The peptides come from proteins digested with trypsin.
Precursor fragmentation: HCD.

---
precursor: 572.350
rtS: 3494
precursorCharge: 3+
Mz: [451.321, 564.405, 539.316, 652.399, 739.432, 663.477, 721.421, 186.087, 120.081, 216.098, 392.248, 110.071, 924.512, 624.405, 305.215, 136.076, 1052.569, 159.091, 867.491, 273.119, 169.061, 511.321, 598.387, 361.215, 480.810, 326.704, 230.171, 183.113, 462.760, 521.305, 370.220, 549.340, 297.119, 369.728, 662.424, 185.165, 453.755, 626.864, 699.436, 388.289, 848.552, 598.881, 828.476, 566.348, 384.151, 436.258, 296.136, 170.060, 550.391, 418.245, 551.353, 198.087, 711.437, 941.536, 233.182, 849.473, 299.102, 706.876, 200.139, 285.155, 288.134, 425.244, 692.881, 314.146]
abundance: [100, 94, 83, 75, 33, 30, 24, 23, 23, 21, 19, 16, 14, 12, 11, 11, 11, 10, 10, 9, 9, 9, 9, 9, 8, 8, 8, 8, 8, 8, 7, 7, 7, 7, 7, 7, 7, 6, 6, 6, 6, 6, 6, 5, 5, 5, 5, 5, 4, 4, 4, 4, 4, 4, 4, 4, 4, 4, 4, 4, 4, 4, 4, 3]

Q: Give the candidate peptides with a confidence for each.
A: [TMTpro]-SFLSQGQVLK[TMTpro]
Assignment confidence: very strong
Not ruled out: none close

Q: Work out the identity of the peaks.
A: immonium F 120.08, int. QG 186.09, int. SQ-H2O 198.09, int. SQ 216.10, int. SQG 273.12, int. GQV 285.16, intact tag 305.22, int. QGQ 314.15, b1 392.25, y1 451.32, a2 511.32, b2-H2O 521.31, b2 539.32, y2 564.41, parent-H2O+++ 566.35, a3 624.41, b3 652.40, y3 663.48, a4 711.44, b4-H2O 721.42, b4 739.43, y5 848.55, b5-H2O 849.47, b5 867.49, b6 924.51, b7 1052.57

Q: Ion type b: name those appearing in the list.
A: b1, b2, b3, b4, b5, b6 and b7.

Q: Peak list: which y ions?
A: y1, y2, y3 and y5.